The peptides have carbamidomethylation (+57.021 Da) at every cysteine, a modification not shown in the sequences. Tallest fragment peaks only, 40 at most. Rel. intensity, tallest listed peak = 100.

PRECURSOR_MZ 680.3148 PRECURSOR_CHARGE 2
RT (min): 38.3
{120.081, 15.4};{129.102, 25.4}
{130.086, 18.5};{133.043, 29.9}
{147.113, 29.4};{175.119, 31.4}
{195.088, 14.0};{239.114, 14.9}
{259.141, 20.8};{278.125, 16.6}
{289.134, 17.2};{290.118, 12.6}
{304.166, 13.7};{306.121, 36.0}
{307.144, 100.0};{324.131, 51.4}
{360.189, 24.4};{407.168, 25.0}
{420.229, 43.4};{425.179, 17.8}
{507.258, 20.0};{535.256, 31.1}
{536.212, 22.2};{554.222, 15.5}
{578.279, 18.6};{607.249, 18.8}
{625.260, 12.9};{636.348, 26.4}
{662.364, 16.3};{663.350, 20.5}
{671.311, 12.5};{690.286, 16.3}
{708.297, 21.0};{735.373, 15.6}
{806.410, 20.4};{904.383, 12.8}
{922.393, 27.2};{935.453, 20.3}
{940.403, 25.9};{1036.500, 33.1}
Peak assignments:
147.113  y1
307.144  y2
420.229  y3
535.256  y4
735.373  y6
806.410  y7
935.453  y8
1036.500  y9
324.131  b3
425.179  b4
554.222  b5
625.260  b6
940.403  b9
129.102  y1-H2O
130.086  y1-NH3
289.134  y2-H2O
290.118  y2-NH3
578.279  y10-H2O++
306.121  b3-H2O
407.168  b4-H2O
536.212  b5-H2O
708.297  b7-H2O
922.393  b9-H2O
671.311  prec-H2O++
195.088  GH internal
239.114  HT internal
133.043  C(cam) immonium
Best candidate: EGHTEATVDLCK
Certainty: high
Modifications: only the fixed ones; Intensity explained: 74%; Backbone bonds with an ion: 8 of 11; Species: Fusobacterium nucleatum; Precursor neutral mass: 1358.615 Da

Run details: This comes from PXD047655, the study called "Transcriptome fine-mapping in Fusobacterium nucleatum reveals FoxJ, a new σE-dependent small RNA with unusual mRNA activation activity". Sample origin: Fusobacterium nucleatum subsp. nucleatum ATCC 23726. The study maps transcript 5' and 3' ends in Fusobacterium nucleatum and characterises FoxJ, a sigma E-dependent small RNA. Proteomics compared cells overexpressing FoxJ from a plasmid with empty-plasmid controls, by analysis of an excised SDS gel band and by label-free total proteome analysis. Digestion: trypsin. Spectra from Orbitrap Fusion, fragmentation method HCD.